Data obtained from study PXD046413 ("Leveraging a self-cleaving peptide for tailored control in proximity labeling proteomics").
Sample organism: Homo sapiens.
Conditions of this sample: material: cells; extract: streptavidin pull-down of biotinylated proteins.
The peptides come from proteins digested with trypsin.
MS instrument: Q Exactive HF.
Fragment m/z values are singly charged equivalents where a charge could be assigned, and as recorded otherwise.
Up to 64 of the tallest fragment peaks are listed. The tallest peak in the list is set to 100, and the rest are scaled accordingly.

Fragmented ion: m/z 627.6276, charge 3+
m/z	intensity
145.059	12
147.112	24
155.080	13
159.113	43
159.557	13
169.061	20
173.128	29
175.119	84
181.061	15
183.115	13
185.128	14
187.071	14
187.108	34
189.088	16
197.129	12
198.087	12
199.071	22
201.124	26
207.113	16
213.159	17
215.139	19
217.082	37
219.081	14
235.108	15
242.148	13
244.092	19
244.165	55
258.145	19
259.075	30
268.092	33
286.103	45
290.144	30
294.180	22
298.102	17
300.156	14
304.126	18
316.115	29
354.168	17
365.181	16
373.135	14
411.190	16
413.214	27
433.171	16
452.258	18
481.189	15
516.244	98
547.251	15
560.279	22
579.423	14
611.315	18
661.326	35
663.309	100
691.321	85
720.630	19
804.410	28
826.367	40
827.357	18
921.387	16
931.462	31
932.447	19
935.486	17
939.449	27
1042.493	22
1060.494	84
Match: VSMSSSEIEGNVTFHEK
ID confidence: highly likely, 90%
Elemental formula: C79H125N21O30S; Theoretical neutral mass: 1879.8622 Da; Mass error: -0.6 ppm; Bond coverage: 7 of 16; Source protein: Protein AHNAK2 (AHNAK2, Q8IVF2)
Explained peaks: {"1060.494": "y9", "159.113": "a2", "661.326": "y5", "187.108": "b2", "931.462": "y8", "413.214": "y3", "147.112": "y1", "560.279": "y4", "1042.493": "y9-H2O", "258.145": "y2-H2O", "207.113": "y3++", "300.156": "internal-IEG"}